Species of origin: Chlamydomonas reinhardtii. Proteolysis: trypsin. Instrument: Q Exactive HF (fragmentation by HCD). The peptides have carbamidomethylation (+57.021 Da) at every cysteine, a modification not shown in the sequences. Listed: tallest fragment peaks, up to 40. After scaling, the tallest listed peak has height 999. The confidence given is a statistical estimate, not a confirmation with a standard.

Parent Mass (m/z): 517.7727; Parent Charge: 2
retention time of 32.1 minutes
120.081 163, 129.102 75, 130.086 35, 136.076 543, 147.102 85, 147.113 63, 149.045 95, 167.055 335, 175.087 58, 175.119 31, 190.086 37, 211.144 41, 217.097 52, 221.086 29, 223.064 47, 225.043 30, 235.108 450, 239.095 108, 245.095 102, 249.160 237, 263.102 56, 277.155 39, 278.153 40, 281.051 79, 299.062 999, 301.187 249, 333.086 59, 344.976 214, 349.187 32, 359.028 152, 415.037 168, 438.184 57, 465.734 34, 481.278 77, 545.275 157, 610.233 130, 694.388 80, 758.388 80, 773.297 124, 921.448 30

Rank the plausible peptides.
IYGGVPM(ox)PGK
Assignment confidence: 0.99

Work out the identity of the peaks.
y1-H2O 129.102; y1-NH3 130.086; imm Y 136.076; y1 147.113; a2 249.160; b2 277.155; y3 301.187; y5-CH4SO 481.278; y5 545.275; y8-CH4SO 694.388; y8 758.388; y9 921.448

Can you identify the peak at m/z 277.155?
m/z 277.155 represents b2, namely the first 2 residues (IY), charge 1+.